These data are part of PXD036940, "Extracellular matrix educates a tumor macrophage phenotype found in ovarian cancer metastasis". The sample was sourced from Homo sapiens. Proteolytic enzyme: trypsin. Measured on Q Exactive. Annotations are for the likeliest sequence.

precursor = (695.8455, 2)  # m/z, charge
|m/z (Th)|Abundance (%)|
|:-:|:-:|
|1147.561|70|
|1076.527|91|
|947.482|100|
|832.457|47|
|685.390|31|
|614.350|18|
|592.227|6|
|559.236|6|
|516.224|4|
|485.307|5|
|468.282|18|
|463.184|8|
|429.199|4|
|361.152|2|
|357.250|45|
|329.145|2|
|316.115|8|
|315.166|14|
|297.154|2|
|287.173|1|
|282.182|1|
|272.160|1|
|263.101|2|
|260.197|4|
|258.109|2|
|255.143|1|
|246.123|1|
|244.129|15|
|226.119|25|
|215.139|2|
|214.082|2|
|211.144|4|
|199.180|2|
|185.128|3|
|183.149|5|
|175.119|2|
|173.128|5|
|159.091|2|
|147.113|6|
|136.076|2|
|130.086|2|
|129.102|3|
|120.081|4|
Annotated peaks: y_1 +K 147.113; y_2 +I 260.197; y_3 +P 357.250; y_4 +Q 485.307; y_5 +E 614.350; y_6 +A 685.390; y_7 +F 832.457; y_8 +D 947.482; y_9 +E 1076.527; y_10 +A 1147.561; b_2 +[Carbamyl]-SL 244.129; b_3 +A 315.166; b_5 +ED 559.236; y_1-18 129.102; y_1-17 130.086; y_4-17 468.282; b_2-18 226.119; b_3-18 297.154; a_3 287.173; int(PI-28) 183.149; int(LA) 185.128; int(PI) 211.144; int(EQ) 258.109; int(DF) 263.101; int(AED) 316.115; int(AEQ) 329.145; int(LAED) 429.199; int(AEDF) 463.184; imm(F) 120.081
First choice: [Carbamyl]-SLAEDFAEQPIK [moderate, 80%]